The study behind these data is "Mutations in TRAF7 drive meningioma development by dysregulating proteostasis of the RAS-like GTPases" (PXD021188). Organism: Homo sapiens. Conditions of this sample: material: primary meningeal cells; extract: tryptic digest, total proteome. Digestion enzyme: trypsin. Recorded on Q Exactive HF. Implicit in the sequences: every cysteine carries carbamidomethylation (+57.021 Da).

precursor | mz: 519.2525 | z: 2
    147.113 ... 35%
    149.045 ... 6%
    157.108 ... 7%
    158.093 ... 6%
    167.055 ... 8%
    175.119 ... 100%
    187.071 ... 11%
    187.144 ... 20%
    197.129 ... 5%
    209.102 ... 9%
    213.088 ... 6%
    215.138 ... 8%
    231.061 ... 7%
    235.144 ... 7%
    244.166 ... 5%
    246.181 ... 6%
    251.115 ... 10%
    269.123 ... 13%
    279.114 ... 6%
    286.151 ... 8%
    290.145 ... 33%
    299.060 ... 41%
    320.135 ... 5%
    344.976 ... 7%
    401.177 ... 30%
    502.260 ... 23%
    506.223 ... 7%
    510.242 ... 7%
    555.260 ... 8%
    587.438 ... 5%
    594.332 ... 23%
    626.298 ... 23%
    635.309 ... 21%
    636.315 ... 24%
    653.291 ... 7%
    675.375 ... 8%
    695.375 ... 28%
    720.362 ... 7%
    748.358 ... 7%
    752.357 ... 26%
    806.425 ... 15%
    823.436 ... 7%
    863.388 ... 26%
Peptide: ERVFSEDR (0.99)
Modified residues: none; Theoretical neutral mass: 1036.4938 Da; Share of listed intensity explained: 42%; Bonds covered: 5 of 7; Residues whose order the peaks leave open: E1-R2, S5-E6
Ions assigned: 175.119: y1, 290.145: y2, 401.177: y3-H2O, 863.388: b7, 752.357: y6, 269.123: b2-NH3, 286.151: b2, 510.242: p-H2O^2+, 157.108: y1-H2O, 653.291: y5, 748.358: b6, 720.362: a6, 506.223: y4, 158.093: y1-NH3